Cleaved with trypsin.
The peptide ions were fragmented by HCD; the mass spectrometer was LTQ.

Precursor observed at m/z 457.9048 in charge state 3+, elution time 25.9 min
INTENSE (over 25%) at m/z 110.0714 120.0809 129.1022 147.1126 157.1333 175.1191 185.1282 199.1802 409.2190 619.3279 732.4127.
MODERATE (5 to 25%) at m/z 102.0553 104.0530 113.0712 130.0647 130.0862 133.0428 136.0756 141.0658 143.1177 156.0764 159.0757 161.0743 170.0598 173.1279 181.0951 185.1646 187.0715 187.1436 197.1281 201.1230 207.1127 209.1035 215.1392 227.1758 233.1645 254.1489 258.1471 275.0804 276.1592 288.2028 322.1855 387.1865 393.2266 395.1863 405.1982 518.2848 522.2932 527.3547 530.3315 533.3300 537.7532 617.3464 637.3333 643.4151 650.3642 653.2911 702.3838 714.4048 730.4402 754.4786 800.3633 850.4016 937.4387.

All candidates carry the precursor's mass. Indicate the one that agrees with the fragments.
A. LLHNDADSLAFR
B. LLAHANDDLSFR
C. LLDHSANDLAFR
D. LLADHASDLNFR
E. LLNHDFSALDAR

B, namely LLAHANDDLSFR.

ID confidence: 99%
Fragment annotation: 110.0714: immonium H | 120.0809: immonium F | 175.1191: y1 | 199.1802: a2 | 227.1758: b2 | 322.1855: y2 | 393.2266: LAHA internal | 409.2190: y3 | 537.7532: y9++ | 619.3279: y5-H2O | 637.3333: y5 | 850.4016: b8 | 937.4387: y8